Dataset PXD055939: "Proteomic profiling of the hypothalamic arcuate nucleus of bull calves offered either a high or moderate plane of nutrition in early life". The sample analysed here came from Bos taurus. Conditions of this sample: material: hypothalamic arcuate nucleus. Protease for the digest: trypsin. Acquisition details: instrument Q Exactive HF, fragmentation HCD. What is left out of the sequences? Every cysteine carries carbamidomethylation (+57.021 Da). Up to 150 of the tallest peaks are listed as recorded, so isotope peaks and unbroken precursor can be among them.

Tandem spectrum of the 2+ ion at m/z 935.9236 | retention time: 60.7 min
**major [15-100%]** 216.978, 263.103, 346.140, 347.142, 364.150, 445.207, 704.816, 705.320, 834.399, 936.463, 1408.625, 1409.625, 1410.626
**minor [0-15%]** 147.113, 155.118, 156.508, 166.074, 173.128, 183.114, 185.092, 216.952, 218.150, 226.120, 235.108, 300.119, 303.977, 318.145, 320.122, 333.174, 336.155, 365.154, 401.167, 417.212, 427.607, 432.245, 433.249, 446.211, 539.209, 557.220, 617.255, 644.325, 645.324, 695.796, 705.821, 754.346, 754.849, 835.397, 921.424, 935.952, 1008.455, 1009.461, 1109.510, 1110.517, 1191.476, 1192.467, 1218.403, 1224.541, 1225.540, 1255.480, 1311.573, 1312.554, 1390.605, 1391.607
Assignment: DFTVPSDTSSPQFEDAK (almost certain)
Mods: none | Elemental formula: C81H119N19O32 | Monoisotopic mass: 1869.8269 Da
Fragment annotation:
1408.625,y13
346.140,b3-H2O
1409.625,y13+i
364.150,b3
704.816,y13^2
445.207,b4-H2O
705.320,y13^2+i
834.399,y7
263.103,b2
1410.626,y13+2i
347.142,b3-H2O+i
235.108,a2
226.120,PQ internal
1008.455,y9
1109.510,y10
365.154,b3+i
1390.605,y13-H2O
921.424,y8
1311.573,y12
835.397,y7+i
446.211,b4-H2O+i
705.821,y13^2+2i
1391.607,y13-H2O+i
1224.541,y11
617.255,PQFED internal
754.346,y14^2
1110.517,y10+i
401.167,PSDT internal
1225.540,y11+i
147.113,y1
300.119,PSD internal
218.150,y2
333.174,y3
754.849,y14^2+i
1009.461,y9+i
185.092,PS internal
336.155,a3